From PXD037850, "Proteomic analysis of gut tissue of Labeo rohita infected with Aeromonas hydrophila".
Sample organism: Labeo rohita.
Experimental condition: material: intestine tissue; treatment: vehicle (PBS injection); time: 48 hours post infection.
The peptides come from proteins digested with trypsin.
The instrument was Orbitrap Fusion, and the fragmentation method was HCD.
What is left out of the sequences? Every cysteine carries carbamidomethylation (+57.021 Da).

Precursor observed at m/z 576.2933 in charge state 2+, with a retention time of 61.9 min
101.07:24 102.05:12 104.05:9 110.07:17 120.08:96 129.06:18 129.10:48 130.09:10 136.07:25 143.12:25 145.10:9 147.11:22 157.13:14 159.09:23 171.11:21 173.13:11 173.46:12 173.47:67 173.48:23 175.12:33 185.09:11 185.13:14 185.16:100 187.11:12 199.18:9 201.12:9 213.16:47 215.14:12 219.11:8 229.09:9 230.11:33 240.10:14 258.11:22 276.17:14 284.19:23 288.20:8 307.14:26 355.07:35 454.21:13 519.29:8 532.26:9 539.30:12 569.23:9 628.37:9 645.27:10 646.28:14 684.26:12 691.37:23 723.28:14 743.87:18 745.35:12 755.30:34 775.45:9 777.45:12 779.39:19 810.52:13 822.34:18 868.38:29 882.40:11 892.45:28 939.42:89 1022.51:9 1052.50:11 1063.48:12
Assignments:
immonium F: 120.08
y1-H2O: 129.10
y1-NH3: 130.09
y1: 147.11
a2: 185.16
b2: 213.16
b3: 284.19
y2: 307.14
y3: 454.21
y4: 569.23
y5: 684.26
y6: 755.30
y7: 868.38
y8: 939.42
y9: 1052.50
Likeliest peptide: VIALADDFCK
Conf.: very strong
Modifications: only the fixed ones | Chemical formula: C51H82N12O16S | Monoisotopic mass: 1150.5692 Da | Share of listed intensity explained: 41% | Residues whose order the peaks leave open: none